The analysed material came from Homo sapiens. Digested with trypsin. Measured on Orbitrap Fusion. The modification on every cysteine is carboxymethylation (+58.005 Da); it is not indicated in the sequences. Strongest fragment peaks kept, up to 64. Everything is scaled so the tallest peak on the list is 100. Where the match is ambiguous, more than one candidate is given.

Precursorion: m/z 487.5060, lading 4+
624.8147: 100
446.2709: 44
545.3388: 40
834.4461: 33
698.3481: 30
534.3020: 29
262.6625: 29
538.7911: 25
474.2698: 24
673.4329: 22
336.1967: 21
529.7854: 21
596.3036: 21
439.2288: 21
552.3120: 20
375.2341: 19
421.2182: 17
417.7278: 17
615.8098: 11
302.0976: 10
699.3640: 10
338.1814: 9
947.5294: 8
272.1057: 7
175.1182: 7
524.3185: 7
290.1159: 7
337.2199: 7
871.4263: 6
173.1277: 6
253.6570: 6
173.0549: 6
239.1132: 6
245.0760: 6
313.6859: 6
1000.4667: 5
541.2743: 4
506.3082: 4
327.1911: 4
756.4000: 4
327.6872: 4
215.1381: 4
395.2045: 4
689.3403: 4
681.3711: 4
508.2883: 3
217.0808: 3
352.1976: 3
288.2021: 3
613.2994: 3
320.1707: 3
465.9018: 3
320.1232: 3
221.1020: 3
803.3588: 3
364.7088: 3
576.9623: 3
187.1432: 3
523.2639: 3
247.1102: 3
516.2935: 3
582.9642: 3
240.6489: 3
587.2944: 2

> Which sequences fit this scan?
SLHTLFGDELCKVASLR
Probability correct: 0.99

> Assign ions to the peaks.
[(173.0549, "int(GD)"), (173.1277, "a2"), (175.1182, "y1"), (187.1432, "int(TL-CO)"), (215.1381, "int(TL)"), (217.0808, "int(DE-CO)"), (221.1020, "int(HT-H2O)"), (239.1132, "int(HT)"), (245.0760, "int(DE)"), (288.2021, "y2"), (290.1159, "int(CK)"), (302.0976, "int(GDE)"), (320.1232, "int(FGD)"), (320.1707, "b3-H2O"), (337.2199, "y6(2+)"), (338.1814, "b3"), (352.1976, "int(LHT)"), (375.2341, "y3"), (417.7278, "y7(2+)"), (421.2182, "b4-H2O"), (439.2288, "b4"), (446.2709, "y4"), (465.9018, "y12(3+)"), (474.2698, "y8(2+)"), (524.3185, "a5"), (529.7854, "y9-H2O(2+)"), (534.3020, "b5-H2O"), (538.7911, "y9(2+)"), (545.3388, "y5"), (552.3120, "b5"), (582.9642, "y15(3+)"), (587.2944, "y10-H2O(2+)"), (596.3036, "y10(2+)"), (615.8098, "y11-H2O(2+)"), (624.8147, "y11(2+)"), (673.4329, "y6"), (681.3711, "b6-H2O"), (689.3403, "y12-H2O(2+)"), (698.3481, "y12(2+)"), (756.4000, "b7"), (834.4461, "y7"), (871.4263, "b8"), (947.5294, "y8"), (1000.4667, "b9")]